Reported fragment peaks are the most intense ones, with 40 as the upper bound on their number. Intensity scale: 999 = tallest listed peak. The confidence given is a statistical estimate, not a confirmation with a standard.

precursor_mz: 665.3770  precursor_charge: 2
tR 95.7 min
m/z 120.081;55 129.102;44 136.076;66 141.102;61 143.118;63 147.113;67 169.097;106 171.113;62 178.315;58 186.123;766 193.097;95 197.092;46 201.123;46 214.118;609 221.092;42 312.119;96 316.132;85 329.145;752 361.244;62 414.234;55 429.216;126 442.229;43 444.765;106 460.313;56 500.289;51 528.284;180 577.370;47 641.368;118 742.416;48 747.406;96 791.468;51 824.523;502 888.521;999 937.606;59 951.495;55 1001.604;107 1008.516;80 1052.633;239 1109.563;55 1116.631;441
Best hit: NVDIPAM[Oxidation]LVLTK
Conf.: 0.75
Lower-ranked matches: NVDIPSMLVLTK (0.25)
More than one sequence is compatible with the scan.
Annotation, taking the likeliest candidate:
mz,ion
147.113,y1
361.244,y3
460.313,y4
791.468,y7
888.521,y8
444.765,y8 2+
1001.604,y9
1116.631,y10
214.118,b2
329.145,b3
442.229,b4
129.102,y1-H2O
824.523,y8-CH4SO
937.606,y9-CH4SO
1052.633,y10-CH4SO
197.092,b2-NH3
312.119,b3-NH3
951.495,b9-H2O
186.123,a2
414.234,a4
141.102,int. PA-CO
169.097,int. PA
316.132,int. PAM[Oxidation]
429.216,int. IPAM[Oxidation]
528.284,int. PAM[Oxidation]LV
641.368,int. PAM[Oxidation]LVL

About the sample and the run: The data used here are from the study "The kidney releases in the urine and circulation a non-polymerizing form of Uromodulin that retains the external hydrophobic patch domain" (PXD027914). Sample conditions: organism: Homo sapiens; method: Orbitrap Fusion Lumos, trypsin digest, EThcD. Proteolytic enzyme: trypsin. Fragmentation was done with HCD.